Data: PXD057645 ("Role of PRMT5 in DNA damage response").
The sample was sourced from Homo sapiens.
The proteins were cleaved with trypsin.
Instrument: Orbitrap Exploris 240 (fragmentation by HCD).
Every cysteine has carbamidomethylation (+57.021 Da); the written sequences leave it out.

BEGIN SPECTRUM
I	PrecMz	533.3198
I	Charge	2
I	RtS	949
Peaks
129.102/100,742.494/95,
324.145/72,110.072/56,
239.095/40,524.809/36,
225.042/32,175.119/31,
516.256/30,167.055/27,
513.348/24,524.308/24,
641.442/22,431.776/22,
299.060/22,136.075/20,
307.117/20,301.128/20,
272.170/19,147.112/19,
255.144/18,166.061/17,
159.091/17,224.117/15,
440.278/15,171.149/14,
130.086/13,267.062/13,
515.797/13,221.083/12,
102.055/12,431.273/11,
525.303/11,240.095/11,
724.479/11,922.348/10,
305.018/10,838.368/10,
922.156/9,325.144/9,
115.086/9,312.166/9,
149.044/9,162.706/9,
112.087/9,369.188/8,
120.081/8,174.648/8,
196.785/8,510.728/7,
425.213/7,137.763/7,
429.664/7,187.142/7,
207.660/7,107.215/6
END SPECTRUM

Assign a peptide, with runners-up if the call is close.
WHTKKLPR (prob. 99%)

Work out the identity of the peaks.
y_6 742.494, b_2 324.145, imm(H) 110.072, p-NH3²⁺ 524.809, y_1 175.119, y_4 513.348, p-H2O²⁺ 524.308, y_5 641.442, y_2 272.170, y_2-NH3 255.144, imm(W) 159.091, y_7²⁺ 440.278, y_7-H2O²⁺ 431.273, y_6-H2O 724.479, imm(R-NH3) 112.087

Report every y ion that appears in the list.
y1, y2, y4, y5, y6 and y7.

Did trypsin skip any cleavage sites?
2 found, after K4 and K5.

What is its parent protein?
Large ribosomal subunit protein uL3 (RPL3, P39023), residues 235 to 242; it is shared, with other genes numbering 1.

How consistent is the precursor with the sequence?
Calculation gives m/z 533.3194, hence an error of +0.7 ppm.